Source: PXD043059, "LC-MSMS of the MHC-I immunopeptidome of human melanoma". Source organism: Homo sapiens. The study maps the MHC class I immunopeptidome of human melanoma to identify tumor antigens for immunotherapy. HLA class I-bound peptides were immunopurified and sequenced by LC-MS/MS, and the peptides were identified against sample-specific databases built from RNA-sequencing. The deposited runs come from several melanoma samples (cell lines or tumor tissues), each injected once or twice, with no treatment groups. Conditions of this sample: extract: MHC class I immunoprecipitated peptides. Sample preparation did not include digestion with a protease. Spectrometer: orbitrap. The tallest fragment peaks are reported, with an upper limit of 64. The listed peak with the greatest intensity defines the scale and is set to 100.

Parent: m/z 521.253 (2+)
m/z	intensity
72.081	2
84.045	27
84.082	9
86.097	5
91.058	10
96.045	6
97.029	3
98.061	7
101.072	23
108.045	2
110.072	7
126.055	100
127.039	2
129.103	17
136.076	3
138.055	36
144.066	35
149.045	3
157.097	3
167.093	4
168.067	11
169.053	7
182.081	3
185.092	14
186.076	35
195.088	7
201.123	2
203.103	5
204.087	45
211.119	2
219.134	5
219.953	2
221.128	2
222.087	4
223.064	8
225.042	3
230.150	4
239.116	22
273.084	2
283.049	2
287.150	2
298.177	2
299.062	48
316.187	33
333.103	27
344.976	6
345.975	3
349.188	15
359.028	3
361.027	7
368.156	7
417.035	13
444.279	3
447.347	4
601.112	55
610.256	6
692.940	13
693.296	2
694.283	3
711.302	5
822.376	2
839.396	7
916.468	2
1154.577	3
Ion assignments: y(2) +PS = 203.103; b(2) +TH = 239.116; b(3) +E = 368.156; b(5) +NQ = 610.256; b(6) +T = 711.302; b(7) +K = 839.396; y(2)-H2O = 185.092; b(6)-H2O = 693.296; b(6)-NH3 = 694.283; b(7)-NH3 = 822.376; a(2) = 211.119; E-H2O immonium = 84.045; K-NH3 immonium = 84.082; Q immonium = 101.072; H immonium = 110.072
Putative peptide: THENQTKPS
Confidence in the match: 90%
Not ruled out: none in contention
PTMs: none
Calculated mass: 1040.4887 Da
Bond coverage: 5 of 8
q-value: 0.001
From protein: Keratinocyte-associated transmembrane protein 2 (KCT2, Q8NC54)
Protein positions: 72-80
Species: Homo sapiens
Measured neutral mass: 1040.491 Da